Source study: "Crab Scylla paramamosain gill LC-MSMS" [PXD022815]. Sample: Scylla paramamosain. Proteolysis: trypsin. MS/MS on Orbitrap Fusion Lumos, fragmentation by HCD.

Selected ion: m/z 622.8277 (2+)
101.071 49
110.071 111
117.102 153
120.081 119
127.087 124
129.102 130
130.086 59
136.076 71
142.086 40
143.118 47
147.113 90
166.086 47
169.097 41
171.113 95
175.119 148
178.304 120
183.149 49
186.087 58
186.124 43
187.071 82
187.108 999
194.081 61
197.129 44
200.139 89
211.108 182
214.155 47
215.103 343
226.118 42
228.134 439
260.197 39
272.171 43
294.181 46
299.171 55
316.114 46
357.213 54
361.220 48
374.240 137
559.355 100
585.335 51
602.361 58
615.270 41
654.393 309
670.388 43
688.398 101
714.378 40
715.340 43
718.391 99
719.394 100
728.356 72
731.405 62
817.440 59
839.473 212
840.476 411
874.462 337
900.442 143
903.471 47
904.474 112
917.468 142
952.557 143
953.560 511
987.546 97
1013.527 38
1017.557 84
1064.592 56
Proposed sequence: DVLGEEGK[Carbamyl]NIK
Certainty: 75%
Close rivals: anything else - 25%
Precursor neutral mass: 1243.641 Da
Ion assignments: 147.113 y1 +K | 260.197 y2 +I | 374.240 y3 +N | 602.361 y5 +GK[Carbamyl] | 731.405 y6 +E | 917.468 y8 +GE | 215.103 b2 +DV | 129.102 y1-H2O | 130.086 y1-NH3 | 357.213 y3-NH3 | 585.335 y5-NH3 | 714.378 y6-NH3 | 900.442 y8-NH3 | 1013.527 y9-NH3 | 187.108 a2 | 316.114 internal GEE